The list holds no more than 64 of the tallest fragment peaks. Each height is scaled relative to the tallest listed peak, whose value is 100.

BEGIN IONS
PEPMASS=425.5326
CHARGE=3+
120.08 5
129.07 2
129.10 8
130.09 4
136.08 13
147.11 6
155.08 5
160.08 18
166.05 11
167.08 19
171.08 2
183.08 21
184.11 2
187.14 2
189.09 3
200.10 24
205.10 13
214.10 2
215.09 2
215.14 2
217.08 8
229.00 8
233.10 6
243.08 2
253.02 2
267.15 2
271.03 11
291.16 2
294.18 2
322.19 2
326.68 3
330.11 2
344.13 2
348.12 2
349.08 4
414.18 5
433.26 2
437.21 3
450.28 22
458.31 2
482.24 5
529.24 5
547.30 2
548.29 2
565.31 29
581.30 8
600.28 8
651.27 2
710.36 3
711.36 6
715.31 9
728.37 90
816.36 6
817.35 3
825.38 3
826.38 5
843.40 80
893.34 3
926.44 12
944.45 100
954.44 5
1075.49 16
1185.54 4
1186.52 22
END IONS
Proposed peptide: AQMTDYDRFK 0.99
Modified residues: none | Molecular formula: C55H83N15O18S | Backbone bonds with an ion: 8 of 9 | Precursor neutral mass: 1273.576 Da | Stretches of unproven order: A1-Q2
Assigned peaks:
  944.45 y7
  728.37 y5
  843.40 y6
  565.31 y4
  200.10 b2
  450.28 y3
  1186.52 y9-NH3
  183.08 b2-NH3
  1075.49 y8
  205.10 MT-CO internal
  136.08 Y immonium
  926.44 y7-H2O
  129.10 y1-H2O
  217.08 TD internal
  147.11 y1
  233.10 MT internal
  414.18 b4-H2O
  826.38 y6-NH3
  120.08 F immonium
  529.24 y8-H2O²⁺
  130.09 y1-NH3
  1185.54 y9-H2O
  189.09 TD-CO internal
  825.38 y6-H2O
  710.36 y5-H2O
  215.09 MT-H2O internal
  348.12 MTD internal
  547.30 y4-H2O
  433.26 y3-NH3
  548.29 y4-NH3
  294.18 y2
  330.11 MTD-H2O internal

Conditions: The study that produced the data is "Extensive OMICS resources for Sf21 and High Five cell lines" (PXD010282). Species listed for the study: Spodoptera frugiperda and Trichoplusia ni. The sample: strain: High Five; material: cells; extract: tryptic peptides, high pH reversed-phase prefractionated; method: MaxQuant Andromeda peak list, HCD FTMS. enzyme=trypsin. Fragment m/z values are singly charged equivalents where a charge could be assigned, and as recorded otherwise.